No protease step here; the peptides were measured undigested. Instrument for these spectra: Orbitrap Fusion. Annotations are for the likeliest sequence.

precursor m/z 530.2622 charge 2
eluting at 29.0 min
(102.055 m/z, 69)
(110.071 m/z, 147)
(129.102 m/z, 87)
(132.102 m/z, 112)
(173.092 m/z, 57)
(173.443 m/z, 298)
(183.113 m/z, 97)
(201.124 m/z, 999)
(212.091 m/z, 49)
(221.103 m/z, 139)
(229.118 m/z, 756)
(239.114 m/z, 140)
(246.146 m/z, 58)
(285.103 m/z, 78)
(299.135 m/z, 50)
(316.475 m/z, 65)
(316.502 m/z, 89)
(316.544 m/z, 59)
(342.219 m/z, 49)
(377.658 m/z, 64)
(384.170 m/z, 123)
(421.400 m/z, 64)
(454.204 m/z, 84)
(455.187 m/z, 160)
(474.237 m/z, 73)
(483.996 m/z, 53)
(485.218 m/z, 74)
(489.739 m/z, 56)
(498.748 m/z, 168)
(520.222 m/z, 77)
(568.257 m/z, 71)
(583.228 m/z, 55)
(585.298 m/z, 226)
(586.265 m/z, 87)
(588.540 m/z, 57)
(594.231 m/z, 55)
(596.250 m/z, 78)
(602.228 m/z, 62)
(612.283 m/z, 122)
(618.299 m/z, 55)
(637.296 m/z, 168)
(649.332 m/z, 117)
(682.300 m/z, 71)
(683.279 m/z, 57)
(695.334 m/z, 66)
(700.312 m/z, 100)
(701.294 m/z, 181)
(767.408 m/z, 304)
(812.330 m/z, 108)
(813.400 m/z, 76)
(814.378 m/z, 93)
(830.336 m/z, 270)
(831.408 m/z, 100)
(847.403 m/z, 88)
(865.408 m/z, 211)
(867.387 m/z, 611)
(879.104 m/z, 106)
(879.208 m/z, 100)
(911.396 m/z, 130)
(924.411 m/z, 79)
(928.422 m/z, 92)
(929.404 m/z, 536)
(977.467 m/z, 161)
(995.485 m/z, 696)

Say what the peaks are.
immonium E (102.055), immonium H (110.071), y1+ (132.102), a2+ (201.124), b2+ (229.118), y2+ (246.146), internal VM(+15.99)H (384.170), internal HTTN (454.204), internal VM(+15.99)HT (485.218), y5+ (585.298), b5+ (612.283), b6-CH4SO+ (649.332), y7-CH4SO+ (767.408), y7-H2O+ (813.400), b7+ (814.378), y7+ (831.408), b8-NH3+ (911.396), b8+ (928.422)

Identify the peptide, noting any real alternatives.
VEVM(+15.99)HTTNI
Conf.: 0.99